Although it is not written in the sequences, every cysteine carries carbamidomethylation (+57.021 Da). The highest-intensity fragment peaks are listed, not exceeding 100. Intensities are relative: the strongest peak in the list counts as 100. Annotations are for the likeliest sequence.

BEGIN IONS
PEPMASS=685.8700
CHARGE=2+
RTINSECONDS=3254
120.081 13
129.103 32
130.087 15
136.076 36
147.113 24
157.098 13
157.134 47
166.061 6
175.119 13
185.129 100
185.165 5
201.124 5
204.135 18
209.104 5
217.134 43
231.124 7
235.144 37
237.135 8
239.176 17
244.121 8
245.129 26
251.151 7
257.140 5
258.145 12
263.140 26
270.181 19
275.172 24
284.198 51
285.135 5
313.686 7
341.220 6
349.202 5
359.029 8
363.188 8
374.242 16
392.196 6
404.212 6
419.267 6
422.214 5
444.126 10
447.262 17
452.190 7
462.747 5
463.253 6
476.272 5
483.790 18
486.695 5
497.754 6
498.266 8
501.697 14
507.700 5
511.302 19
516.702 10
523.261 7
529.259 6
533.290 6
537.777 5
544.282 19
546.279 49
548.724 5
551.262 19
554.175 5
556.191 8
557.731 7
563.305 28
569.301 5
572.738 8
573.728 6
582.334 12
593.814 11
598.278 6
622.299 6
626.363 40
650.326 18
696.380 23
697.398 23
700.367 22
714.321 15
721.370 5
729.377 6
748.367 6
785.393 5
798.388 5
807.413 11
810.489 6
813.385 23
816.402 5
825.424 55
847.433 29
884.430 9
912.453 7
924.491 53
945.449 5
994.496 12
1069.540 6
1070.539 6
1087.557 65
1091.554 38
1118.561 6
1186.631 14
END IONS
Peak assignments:
185.129,b2
1087.557,y10
825.424,y8
924.491,y9
284.198,b3
157.134,a2
235.144,int. VY-28
136.076,Y immonium
129.103,y1-18
263.140,int. VY
275.172,y3
147.113,y1
696.380,y7
544.282,y10(2+)
511.302,y5
204.135,y2
447.262,b4
374.242,y4
130.087,y1-17
1186.631,y11
582.334,y6
258.145,y3-17
807.413,y8-18
593.814,y11(2+)
237.135,int. HV
452.190,int. ENAH
419.267,a4
463.253,y9(2+) iso1
404.212,y8-18(2+)
1070.539,y10-17
1069.540,y10-18
462.747,y9(2+)
422.214,int. NAHV
209.104,int. AH
ID: ALVYVENAHVAGK
Estimated probability: 90%
Precursor error: -7.3 ppm | Matched intensity: 51% | Bond coverage: 11 of 12 | Protein's organism: Homo sapiens

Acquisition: The sample was sourced from Homo sapiens. Sample details: run type: fraction series; strain: HEK293; material: cells; dose: 250 µg peptide; fraction: 06. Fragmentation: HCD.